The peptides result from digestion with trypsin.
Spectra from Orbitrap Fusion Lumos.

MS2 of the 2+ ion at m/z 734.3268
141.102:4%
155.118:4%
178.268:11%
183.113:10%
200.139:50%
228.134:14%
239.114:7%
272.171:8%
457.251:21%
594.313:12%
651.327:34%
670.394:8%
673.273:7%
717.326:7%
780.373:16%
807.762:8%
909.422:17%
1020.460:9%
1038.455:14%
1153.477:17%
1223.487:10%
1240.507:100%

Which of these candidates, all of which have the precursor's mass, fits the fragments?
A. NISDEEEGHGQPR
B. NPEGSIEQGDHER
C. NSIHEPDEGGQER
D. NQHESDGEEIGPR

Option: A; peptide: NISDEEEGHGQPR. Matches (b and y ions) = 10 for A, 0 for B, 1 for C and 1 for D.

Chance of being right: 99%
Interpreted peaks: 272.171 is y2, 457.251 is y4, 594.313 is y5, 651.327 is y6, 780.373 is y7, 909.422 is y8, 1038.455 is y9, 1153.477 is y10, 1240.507 is y11, 228.134 is b2, 1020.460 is y9-H2O, 1223.487 is y11-NH3, 200.139 is a2